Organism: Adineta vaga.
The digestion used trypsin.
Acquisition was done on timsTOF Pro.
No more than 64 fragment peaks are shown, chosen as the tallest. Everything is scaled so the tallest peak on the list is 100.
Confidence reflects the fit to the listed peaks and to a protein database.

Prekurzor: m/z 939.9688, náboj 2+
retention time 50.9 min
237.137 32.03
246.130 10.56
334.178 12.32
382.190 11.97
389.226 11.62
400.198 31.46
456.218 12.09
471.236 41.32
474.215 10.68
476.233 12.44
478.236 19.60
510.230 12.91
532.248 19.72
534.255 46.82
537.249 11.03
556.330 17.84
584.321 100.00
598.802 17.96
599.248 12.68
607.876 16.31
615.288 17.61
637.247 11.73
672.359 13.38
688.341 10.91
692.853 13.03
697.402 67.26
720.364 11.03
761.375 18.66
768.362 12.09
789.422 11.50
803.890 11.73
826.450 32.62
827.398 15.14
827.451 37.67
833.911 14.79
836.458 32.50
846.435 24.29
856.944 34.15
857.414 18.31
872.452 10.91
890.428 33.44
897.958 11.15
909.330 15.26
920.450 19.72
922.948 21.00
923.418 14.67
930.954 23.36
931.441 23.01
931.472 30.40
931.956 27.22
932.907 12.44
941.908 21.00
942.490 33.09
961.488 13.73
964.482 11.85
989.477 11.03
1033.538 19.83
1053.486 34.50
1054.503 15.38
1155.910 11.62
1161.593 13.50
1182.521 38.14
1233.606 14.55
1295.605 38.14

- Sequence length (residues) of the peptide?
  Number of residues: 16.

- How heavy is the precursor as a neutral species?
  Result 1877.923 Da; calc: (m/z − 1.00728) × 2.

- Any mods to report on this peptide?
  No, none.

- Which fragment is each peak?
  534.26 = y5, 761.38 = y7, 890.43 = y8, 1053.49 = y9, 1182.52 = y10, 1295.61 = y11, 237.14 = b2, 400.20 = b3, 471.24 = b4, 584.32 = b5, 697.40 = b6, 826.45 = b7, 382.19 = b3-H2O, 930.95 = prec-H2O++, 931.44 = prec-NH3++, 334.18 = VYA internal

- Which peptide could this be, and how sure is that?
  HVYAIIEYENIDSANK
Reliability: 99%

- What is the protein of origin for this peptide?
  RRM domain-containing protein (XAT740_LOCUS45137, A0A815YYQ2, Adineta ricciae), residues 79 to 94; it is shared, with other genes numbering 2.

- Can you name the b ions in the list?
  b2, b3, b4, b5, b6 and b7.

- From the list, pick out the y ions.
  y5, y7, y8, y9, y10 and y11.

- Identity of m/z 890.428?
  The peak at m/z 890.428 is y8: the last 8 residues (ENIDSANK), charge 1+.